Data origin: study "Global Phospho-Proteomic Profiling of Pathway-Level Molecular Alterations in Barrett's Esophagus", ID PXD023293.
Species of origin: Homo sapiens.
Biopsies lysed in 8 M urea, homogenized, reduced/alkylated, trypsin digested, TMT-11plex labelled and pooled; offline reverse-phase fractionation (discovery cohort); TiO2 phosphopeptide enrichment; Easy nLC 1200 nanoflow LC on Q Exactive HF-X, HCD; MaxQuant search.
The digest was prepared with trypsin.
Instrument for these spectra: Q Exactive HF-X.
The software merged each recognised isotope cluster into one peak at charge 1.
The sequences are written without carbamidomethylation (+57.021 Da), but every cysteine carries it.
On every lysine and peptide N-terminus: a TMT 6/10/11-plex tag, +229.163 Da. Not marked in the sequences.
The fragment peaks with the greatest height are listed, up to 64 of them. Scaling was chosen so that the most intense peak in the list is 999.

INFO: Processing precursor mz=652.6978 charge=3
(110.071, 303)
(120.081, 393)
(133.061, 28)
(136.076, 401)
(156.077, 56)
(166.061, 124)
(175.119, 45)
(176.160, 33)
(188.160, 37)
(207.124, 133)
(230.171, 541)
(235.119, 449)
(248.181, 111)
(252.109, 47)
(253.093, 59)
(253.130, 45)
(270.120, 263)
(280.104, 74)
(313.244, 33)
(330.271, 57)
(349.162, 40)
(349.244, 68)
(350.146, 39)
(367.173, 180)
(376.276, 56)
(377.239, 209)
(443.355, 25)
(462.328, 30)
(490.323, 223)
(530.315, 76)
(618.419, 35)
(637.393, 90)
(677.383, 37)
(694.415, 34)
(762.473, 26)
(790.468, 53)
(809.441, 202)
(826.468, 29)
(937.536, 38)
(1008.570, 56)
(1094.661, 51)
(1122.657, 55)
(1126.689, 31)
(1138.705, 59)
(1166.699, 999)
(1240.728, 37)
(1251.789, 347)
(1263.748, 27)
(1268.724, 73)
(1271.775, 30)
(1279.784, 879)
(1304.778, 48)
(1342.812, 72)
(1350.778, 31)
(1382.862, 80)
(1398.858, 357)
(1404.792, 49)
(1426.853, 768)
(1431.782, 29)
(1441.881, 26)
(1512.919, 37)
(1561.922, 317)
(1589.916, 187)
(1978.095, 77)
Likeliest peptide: FIFGDKIFYPHN (99%)
Mods: only the fixed ones; Theoretical neutral mass: 1955.0711 Da; Precursor mass error: +0.2 ppm; Bond coverage: 11 of 11; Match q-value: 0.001; Protein match: Gastric triacylglycerol lipase (LIPF, P07098); Location: 224-235; Species: Homo sapiens; Measured neutral mass: 1955.072 Da; Residues the ladder does not order: none
Ions assigned:
133.061	y1
270.120	y2
367.173	y3
377.239	b1
490.323	b2
637.393	b3
694.415	b4
809.441	b5
1166.699	b6
1279.784	b7
1426.853	b8
1589.916	b9
252.109	y2-H2O
253.093	y2-NH3
349.162	y3-H2O
350.146	y3-NH3
349.244	a1
462.328	a2
1138.705	a6
1251.789	a7
1398.858	a8
1561.922	a9
207.124	internal PH-CO
235.119	internal PH
530.315	internal GDK
618.419	internal KIF
677.383	internal FGDK
110.071	Imm-H
120.081	Imm-F
136.076	Imm-Y
230.171	tag ion